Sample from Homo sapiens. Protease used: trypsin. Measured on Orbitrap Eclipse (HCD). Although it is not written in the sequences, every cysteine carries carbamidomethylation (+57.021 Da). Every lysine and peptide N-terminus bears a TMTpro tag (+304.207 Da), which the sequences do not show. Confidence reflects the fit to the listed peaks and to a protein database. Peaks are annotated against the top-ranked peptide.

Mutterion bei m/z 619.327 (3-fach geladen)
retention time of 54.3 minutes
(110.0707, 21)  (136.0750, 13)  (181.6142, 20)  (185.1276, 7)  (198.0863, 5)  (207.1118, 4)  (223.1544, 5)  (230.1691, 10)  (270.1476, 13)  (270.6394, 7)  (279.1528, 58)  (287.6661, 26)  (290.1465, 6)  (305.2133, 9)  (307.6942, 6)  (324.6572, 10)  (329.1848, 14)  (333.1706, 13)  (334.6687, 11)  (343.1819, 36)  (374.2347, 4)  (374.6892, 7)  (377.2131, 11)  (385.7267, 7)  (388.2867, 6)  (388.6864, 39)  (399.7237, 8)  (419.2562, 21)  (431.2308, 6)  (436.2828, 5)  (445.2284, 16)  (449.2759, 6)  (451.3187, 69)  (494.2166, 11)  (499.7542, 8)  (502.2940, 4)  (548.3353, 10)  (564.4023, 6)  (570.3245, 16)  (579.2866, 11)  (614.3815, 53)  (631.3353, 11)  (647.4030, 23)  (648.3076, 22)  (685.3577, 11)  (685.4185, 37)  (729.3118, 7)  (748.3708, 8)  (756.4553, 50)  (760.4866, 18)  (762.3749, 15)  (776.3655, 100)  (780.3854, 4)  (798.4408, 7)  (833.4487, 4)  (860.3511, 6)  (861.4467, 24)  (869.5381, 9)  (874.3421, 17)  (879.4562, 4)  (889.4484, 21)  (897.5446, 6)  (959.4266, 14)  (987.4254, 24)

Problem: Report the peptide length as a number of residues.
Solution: It contains 10 residues.

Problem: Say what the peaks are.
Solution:
mz,ion
451.3187,y1
614.3815,y2
307.6942,y2^2
685.4185,y3
756.4553,y4
869.5381,y5
419.2562,b1
579.2866,b2
874.3421,b4
987.4254,b5
648.3076,b3-98
776.3655,b4-98
889.4484,b5-98
959.4266,a5
185.1276,internal IA
136.0750,Imm-Y
305.2133,cleaved tag

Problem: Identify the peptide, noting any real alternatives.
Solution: NCS[Phospho]QLIAAYK
Chance of being right: 0.99

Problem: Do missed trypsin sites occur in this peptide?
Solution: None were missed.

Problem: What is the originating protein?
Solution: E3 ubiquitin-protein ligase HECTD1 (HECTD1, Q9ULT8), residues 1943 to 1952.

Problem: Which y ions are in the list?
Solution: y1, y2, y3, y4 and y5.

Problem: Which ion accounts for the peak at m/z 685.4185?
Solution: The ion y3 accounts for m/z 685.4185: the last 3 residues (AYK), charge 1+.